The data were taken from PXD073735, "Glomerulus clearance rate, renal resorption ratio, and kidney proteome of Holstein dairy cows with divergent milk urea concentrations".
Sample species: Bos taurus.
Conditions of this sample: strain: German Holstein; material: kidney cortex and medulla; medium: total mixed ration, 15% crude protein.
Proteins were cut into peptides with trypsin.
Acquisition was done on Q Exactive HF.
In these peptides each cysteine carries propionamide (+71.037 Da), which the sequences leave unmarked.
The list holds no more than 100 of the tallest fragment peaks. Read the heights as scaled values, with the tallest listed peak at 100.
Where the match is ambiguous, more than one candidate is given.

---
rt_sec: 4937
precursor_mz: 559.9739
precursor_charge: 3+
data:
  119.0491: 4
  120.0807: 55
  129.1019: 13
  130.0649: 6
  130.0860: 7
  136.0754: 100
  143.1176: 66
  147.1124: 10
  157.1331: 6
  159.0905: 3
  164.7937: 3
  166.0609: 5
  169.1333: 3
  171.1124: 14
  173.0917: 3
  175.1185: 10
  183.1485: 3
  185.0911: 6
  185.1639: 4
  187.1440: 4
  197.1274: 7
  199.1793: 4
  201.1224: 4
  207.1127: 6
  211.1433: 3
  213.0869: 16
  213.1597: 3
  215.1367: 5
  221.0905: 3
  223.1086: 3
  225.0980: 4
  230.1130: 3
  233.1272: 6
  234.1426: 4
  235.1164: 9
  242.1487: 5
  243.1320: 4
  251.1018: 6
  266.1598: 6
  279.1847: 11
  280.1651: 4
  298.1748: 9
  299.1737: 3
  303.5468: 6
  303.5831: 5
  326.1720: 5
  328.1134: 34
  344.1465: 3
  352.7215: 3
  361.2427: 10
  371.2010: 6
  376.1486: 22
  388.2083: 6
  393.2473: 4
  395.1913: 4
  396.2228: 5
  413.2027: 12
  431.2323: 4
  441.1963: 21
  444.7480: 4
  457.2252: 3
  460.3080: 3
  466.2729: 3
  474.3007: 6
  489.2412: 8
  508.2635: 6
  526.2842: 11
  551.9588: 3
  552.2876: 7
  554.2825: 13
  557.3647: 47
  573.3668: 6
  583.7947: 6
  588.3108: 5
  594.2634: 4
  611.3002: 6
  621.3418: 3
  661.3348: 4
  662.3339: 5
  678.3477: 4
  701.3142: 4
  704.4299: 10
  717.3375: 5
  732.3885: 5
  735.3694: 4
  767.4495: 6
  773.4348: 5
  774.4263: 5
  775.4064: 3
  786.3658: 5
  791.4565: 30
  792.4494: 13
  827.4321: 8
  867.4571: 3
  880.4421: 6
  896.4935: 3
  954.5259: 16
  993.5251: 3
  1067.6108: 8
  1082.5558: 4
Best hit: GIPDDLLYSFPVTIK
P(correct): 0.99
Mods: none
Precursor error: -1.6 ppm
Matched intensity: 63%
Cleavages seen: 9 of 14
Protein match: Malate dehydrogenase, cytoplasmic (MDH1, Q3T145)
Species: Bos taurus
Observed mass: 1676.900 Da
Peptide ends: one end was not made by the enzyme
Residues whose order the peaks leave open: G1-I2, P3-L6, T13-I14
Fragment ions: 120.0807 [F immonium]; 129.1019 [y1-H2O]; 130.0860 [y1-NH3]; 136.0754 [Y immonium]; 143.1176 [a2]; 147.1124 [y1]; 169.1333 [PV-CO internal]; 171.1124 [b2]; 183.1485 [IP-CO internal]; 185.0911 [PD-CO internal]; 187.1440 [TI-CO internal]; 197.1274 [PV internal]; 201.1224 [VT internal]; 211.1433 [IP internal]; 213.0869 [PD internal]; 215.1367 [TI internal]; 223.1086 [YS-CO internal]; 251.1018 [YS internal]; 279.1847 [y5++]; 280.1651 [PVT-H2O internal]; 298.1748 [PVT internal]; 326.1720 [IPD internal]; 328.1134 [PDD internal]; 344.1465 [DDL internal]; 352.7215 [y6++]; 361.2427 [y3]; 441.1963 [IPDD internal]; 457.2252 [DDLL internal]; 460.3080 [y4]; 554.2825 [PDDLL internal]; 557.3647 [y5]; 611.3002 [b6]; 704.4299 [y6]; 717.3375 [PDDLLY internal]; 774.4263 [y7-NH3]; 791.4565 [y7]; 954.5259 [y8]; 1067.6108 [y9]